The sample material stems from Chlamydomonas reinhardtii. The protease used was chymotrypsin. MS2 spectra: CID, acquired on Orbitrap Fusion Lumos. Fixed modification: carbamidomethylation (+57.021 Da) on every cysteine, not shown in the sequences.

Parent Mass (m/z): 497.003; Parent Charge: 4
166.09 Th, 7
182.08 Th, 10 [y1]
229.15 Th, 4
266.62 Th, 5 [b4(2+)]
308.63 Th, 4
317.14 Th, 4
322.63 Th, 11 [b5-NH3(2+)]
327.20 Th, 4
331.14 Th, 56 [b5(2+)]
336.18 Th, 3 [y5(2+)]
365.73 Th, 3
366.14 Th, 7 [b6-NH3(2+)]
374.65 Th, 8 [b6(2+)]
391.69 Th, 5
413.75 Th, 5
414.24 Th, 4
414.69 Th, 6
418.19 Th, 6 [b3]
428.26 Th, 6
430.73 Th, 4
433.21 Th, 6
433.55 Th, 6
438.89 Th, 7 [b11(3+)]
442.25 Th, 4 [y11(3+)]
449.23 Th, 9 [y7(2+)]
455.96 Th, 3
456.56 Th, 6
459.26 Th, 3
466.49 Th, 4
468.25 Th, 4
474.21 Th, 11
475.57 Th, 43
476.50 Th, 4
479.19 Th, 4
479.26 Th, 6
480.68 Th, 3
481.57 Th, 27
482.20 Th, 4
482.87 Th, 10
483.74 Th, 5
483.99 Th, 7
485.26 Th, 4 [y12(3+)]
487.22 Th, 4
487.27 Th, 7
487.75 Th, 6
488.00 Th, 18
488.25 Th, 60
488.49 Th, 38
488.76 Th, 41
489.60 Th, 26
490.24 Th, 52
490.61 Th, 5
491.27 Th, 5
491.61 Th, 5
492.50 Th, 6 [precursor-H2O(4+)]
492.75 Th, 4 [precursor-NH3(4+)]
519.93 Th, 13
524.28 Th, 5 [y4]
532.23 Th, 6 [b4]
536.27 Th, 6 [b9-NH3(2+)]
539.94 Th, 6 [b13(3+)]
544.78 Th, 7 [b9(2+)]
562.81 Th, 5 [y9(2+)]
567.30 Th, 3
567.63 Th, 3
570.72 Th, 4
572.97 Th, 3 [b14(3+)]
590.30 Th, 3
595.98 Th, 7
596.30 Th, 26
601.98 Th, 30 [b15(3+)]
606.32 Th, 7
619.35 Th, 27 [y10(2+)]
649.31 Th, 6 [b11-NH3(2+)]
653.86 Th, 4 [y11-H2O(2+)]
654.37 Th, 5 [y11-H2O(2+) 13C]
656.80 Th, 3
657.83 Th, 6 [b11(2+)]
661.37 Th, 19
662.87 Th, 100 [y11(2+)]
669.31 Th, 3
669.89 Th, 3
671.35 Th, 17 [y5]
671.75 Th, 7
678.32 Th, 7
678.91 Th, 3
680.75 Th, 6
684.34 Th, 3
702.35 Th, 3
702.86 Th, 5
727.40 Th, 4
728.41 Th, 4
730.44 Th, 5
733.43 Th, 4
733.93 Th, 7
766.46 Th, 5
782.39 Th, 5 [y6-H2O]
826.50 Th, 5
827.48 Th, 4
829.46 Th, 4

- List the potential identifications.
  RNM[Oxidation]NESLKVPEFRVSY [almost certain]

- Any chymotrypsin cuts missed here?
  Yes, 2; the enzyme did not cut after L7 and F12.